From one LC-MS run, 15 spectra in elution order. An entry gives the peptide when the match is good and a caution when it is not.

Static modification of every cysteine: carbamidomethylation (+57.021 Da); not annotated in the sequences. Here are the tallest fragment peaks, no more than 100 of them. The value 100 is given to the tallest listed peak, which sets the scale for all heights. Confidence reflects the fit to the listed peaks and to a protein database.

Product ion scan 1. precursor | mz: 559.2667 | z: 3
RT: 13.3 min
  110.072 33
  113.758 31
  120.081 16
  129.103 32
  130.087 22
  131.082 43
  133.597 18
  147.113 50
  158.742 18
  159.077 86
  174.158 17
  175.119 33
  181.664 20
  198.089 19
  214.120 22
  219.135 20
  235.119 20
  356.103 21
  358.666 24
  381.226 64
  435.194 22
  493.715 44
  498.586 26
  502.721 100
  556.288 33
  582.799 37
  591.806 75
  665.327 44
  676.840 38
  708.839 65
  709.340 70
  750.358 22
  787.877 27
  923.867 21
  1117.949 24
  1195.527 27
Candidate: TGTSM(ox)AANRPEYPHK
Conf.: confident, 99%
Protein: Secreted protein (Rv2253, O53527)
Fragment annotation: 147.11 is y1+, 381.23 is y3+, 556.29 is y9++, 591.81 is y10++, 665.33 is y11++, 708.84 is y12++, 787.88 is y14++, 159.08 is b2+, 129.10 is y1-H2O+, 130.09 is y1-NH3+, 582.80 is y10-H2O++, 676.84 is y12-CH4SO++, 750.36 is y13-H2O++, 131.08 is a2+, 235.12 is int PH, 110.07 is immonium H, 709.34 is y12++ iso1

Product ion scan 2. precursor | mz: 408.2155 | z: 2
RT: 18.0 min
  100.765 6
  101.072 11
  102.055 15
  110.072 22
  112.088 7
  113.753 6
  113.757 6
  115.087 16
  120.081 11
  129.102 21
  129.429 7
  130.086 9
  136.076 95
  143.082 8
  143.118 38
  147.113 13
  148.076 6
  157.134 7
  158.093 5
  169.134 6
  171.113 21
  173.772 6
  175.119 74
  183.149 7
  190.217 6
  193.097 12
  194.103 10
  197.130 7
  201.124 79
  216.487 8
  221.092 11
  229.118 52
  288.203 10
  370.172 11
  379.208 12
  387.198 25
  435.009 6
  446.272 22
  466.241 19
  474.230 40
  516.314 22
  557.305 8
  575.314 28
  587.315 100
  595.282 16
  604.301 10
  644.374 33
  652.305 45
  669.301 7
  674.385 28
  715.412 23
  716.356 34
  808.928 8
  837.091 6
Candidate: VELSPDR
Conf.: probable, 95%
Protein: Tetracenpmycin polyketide synthesis 8-o-methyltransferase (tcmO, A0A654ZTH5)
Fragment annotation: 175.12 is y1+, 387.20 is y3+, 474.23 is y4+, 587.32 is y5+, 716.36 is y6+, 229.12 is b2+, 158.09 is y1-NH3+, 370.17 is y3-NH3+, 201.12 is a2+, 102.06 is immonium E, 112.09 is immonium R-NH3

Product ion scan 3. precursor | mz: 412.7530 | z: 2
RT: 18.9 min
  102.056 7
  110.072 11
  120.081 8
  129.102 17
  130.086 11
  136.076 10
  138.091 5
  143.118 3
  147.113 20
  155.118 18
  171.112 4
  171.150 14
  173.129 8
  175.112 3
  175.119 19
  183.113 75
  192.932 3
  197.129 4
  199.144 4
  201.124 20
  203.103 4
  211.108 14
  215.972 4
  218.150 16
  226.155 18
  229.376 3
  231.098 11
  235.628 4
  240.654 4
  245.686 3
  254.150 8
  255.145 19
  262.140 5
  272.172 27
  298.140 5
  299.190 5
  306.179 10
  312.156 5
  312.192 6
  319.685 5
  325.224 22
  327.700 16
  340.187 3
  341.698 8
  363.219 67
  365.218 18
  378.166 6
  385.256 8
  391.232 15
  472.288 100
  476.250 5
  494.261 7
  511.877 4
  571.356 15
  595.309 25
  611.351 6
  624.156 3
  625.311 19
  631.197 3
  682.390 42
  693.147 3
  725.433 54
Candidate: none found

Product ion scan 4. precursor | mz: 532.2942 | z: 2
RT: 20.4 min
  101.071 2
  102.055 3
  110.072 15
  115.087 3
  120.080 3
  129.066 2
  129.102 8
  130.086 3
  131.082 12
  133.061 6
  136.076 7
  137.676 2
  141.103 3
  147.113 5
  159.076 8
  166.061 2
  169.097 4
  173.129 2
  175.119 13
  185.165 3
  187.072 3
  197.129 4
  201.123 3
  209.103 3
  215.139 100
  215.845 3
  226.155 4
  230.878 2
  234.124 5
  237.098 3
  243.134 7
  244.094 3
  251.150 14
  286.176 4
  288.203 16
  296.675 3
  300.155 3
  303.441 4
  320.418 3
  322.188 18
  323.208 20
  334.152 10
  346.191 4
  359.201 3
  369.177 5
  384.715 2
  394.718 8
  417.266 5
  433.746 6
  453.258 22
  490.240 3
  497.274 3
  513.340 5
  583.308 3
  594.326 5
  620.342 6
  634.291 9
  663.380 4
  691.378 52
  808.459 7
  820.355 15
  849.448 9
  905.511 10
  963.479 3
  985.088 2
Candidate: not identified

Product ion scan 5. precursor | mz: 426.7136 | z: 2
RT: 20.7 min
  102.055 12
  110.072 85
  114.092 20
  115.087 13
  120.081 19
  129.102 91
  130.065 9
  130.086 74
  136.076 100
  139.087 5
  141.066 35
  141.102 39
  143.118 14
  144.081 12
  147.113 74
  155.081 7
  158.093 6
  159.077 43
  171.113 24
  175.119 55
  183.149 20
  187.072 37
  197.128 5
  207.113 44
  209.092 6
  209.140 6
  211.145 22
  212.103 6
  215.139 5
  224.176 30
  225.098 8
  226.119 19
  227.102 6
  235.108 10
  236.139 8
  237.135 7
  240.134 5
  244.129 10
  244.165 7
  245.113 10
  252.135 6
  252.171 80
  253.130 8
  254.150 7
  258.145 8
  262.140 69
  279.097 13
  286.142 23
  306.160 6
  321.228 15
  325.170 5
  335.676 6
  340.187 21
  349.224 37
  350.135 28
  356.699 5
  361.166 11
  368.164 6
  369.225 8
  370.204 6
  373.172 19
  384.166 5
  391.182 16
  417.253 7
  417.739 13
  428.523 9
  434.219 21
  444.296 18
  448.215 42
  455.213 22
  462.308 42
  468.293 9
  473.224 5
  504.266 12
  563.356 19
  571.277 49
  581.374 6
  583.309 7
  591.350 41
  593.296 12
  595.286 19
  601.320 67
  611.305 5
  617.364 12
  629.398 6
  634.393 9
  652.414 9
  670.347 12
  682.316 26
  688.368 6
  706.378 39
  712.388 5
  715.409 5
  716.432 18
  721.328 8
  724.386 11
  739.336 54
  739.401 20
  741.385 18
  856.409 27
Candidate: LGSFGTDR
Conf.: probable, 85%
Protein: Putative amidase AmiA2 (amiA2, P9WQ99)
Fragment annotation: 175.12 is y1+, 448.22 is y4+, 595.29 is y5+, 682.32 is y6+, 739.34 is y7+, 171.11 is b2+, 258.15 is b3+, 158.09 is y1-NH3+, 721.33 is y7-H2O+, 361.17 is y7-H2O++, 240.13 is b3-H2O+, 143.12 is a2+, 120.08 is immonium F

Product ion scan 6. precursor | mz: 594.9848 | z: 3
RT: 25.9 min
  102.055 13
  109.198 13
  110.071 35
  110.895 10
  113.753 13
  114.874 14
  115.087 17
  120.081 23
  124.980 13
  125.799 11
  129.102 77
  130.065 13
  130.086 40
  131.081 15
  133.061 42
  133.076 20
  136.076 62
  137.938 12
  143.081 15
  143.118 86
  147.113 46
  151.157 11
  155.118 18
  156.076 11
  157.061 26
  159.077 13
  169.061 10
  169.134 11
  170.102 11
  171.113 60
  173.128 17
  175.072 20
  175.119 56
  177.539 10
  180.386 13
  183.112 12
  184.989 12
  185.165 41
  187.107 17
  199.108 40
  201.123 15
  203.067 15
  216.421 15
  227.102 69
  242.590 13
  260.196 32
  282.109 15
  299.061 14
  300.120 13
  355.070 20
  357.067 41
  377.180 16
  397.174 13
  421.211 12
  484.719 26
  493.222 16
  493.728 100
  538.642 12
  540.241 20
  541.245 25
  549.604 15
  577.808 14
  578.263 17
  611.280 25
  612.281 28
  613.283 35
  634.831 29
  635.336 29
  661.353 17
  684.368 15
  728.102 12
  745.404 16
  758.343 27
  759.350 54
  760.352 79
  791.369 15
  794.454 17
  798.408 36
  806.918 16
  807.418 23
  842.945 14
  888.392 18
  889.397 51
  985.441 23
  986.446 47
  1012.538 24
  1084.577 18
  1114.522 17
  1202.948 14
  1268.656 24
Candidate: VAGSTVGQATLHNASEIK
Conf.: probable, 90%
Protein: DNA ligase A (ligA, P9WNV1)
Fragment annotation: 147.11 is y1+, 260.20 is y2+, 661.35 is y6+, 798.41 is y7+, 1012.54 is y9+, 1268.66 is y12+, 634.83 is y12++, 684.37 is y13++, 806.92 is y16++, 171.11 is b2+, 129.10 is y1-H2O+, 130.09 is y1-NH3+, 143.12 is a2+, 102.06 is immonium E, 110.07 is immonium H, 635.34 is y12++ iso1, 807.42 is y16++ iso1
Further peaks fit a co-eluting peptide: SDPEFAYSDR/2 at m/z 593.75, with 175.12 is y1+, 203.07 is b2+, 300.12 is b3+, 377.18 is y3+, 540.24 is y4+, 611.28 is y5+, 758.34 is y6+

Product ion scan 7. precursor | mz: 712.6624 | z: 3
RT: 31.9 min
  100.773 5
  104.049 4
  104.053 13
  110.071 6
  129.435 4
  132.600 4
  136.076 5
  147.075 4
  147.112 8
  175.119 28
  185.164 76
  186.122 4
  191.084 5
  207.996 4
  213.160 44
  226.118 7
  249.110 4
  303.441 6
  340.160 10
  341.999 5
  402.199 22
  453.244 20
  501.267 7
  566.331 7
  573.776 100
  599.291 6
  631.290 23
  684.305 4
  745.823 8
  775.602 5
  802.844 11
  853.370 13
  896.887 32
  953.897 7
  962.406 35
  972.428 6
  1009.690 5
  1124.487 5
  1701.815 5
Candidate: IVMSTNNDDPAGACRPFDR
Conf.: probable, 90%
Protein: 3-oxoacyl-[acyl-carrier-protein] synthase 2 (kasB, P9WQD7)
Fragment annotation: 175.12 is y1+, 573.78 is y10++, 631.29 is y11++, 745.82 is y13++, 802.84 is y14++, 853.37 is y15++, 896.89 is y16++, 962.41 is y17++, 213.16 is b2+, 953.90 is y17-NH3++, 185.16 is a2+, 226.12 is int PAG, 104.05 is immonium M

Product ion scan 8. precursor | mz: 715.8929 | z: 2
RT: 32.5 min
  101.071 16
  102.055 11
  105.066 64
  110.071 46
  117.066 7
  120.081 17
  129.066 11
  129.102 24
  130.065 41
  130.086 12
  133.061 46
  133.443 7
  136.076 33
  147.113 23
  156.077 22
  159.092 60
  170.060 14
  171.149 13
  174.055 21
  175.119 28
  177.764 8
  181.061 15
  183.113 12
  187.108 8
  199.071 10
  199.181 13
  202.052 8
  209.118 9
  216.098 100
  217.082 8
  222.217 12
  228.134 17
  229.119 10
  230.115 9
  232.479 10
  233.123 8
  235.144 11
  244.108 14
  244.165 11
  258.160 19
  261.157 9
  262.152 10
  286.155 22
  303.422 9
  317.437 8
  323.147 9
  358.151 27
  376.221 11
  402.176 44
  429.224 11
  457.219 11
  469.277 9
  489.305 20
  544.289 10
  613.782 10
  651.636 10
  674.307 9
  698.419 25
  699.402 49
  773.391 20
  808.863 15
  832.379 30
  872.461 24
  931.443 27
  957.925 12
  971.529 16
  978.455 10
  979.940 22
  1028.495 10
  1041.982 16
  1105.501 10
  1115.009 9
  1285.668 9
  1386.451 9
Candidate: not identified

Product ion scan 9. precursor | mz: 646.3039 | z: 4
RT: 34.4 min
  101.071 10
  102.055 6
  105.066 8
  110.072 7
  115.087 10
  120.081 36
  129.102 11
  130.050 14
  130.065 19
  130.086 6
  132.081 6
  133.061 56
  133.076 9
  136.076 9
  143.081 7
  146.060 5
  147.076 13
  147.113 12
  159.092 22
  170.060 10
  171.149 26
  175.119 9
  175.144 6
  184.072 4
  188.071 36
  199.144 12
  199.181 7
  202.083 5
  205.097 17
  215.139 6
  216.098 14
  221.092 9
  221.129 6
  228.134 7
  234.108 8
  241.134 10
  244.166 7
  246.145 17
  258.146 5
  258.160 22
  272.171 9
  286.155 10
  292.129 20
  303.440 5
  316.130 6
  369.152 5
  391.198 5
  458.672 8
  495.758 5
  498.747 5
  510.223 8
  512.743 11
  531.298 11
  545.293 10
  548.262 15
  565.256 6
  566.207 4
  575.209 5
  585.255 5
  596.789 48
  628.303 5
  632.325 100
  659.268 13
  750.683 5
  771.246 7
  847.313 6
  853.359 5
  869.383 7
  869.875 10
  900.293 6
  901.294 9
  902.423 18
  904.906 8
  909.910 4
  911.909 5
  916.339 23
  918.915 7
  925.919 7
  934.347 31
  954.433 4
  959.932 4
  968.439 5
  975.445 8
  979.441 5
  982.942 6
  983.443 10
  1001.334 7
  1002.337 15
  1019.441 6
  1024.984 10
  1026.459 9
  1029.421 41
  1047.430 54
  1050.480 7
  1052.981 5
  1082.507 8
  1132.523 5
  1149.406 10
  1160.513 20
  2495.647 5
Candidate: no confident match

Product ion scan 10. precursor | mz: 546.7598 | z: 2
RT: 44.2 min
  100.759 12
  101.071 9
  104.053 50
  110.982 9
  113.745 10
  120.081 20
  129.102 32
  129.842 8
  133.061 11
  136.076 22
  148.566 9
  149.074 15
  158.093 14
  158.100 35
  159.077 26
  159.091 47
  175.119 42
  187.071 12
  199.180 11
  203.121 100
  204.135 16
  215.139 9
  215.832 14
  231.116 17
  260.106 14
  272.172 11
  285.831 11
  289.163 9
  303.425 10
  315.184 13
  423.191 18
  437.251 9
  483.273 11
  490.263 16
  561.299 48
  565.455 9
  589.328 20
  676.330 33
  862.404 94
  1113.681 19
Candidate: MVWDSALDR
Conf.: likely, 75%
Fragment annotation: 175.12 is y1+, 561.30 is y5+, 676.33 is y6+, 862.40 is y7+, 231.12 is b2+, 158.09 is y1-NH3+, 423.19 is y7-NH3++, 203.12 is a2+, 159.08 is int SA, 104.05 is immonium M, 159.09 is immonium W

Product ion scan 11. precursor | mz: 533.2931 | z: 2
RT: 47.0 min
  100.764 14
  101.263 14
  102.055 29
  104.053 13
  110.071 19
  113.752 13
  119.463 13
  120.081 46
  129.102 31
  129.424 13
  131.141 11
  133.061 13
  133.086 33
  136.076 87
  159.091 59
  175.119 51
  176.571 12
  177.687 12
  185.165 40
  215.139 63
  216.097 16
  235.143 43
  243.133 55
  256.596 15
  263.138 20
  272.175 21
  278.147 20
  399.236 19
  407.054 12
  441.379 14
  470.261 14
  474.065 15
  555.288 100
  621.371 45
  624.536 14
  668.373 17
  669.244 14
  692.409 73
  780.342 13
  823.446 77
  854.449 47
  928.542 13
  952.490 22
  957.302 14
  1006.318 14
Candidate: LEMAAVYLR
Conf.: probable, 90%
Protein: Conserved protein (Rv3256c, O05899)
Fragment annotation: 175.12 is y1+, 621.37 is y5+, 692.41 is y6+, 823.45 is y7+, 952.49 is y8+, 243.13 is b2+, 215.14 is a2+, 102.06 is immonium E, 104.05 is immonium M, 136.08 is immonium Y

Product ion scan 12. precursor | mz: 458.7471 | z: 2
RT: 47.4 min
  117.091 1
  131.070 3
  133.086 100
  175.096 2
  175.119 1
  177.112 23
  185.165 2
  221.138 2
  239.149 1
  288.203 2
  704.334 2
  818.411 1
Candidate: VLDWDLR
Conf.: likely, 80%
Fragment annotation: 175.12 is y1+, 288.20 is y2+, 704.33 is y5+, 185.17 is a2+

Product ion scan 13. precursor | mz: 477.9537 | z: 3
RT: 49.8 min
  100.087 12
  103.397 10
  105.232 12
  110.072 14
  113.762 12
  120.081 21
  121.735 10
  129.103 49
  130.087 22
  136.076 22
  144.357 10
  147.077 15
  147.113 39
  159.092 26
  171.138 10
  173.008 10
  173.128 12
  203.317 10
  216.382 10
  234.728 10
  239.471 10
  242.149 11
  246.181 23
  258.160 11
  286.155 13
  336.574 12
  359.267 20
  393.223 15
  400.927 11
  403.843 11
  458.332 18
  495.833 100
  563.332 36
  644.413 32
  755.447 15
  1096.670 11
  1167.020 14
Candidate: ALHALGPQWVLVK
Conf.: confident, 99%
Protein: Hydroxymethylpyrimidine/phosphomethylpyrimidine kinase (thiD, P9WG77)
Fragment annotation: 147.11 is y1+, 246.18 is y2+, 359.27 is y3+, 458.33 is y4+, 644.41 is y5+, 393.22 is b4+, 563.33 is b6+, 129.10 is y1-H2O+, 130.09 is y1-NH3+, 755.45 is y6-NH3+, 242.15 is int ALG, 110.07 is immonium H, 159.09 is immonium W

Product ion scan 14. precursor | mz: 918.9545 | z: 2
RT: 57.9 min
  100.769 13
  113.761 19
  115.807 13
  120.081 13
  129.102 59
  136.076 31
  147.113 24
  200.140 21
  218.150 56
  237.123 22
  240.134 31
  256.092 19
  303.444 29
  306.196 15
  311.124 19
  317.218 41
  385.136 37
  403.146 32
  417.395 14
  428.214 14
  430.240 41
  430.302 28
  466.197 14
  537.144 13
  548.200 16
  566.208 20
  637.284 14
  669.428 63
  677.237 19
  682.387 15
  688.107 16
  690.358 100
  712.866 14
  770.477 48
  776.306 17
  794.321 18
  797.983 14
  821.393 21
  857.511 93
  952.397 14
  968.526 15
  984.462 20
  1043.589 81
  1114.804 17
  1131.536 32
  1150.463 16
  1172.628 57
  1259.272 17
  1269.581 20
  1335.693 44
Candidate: no peptide assigned

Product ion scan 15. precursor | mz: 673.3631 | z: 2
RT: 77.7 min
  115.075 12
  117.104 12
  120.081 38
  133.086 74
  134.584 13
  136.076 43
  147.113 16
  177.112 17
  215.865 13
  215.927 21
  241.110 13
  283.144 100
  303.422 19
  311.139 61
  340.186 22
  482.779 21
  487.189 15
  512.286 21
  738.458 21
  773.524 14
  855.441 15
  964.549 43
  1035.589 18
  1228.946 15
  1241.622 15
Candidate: unknown

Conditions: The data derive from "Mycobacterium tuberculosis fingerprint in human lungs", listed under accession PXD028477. The study covers Homo sapiens and Mycobacterium tuberculosis H37Rv. Protein cleavage by trypsin. Instrument for these spectra: Q Exactive HF-X.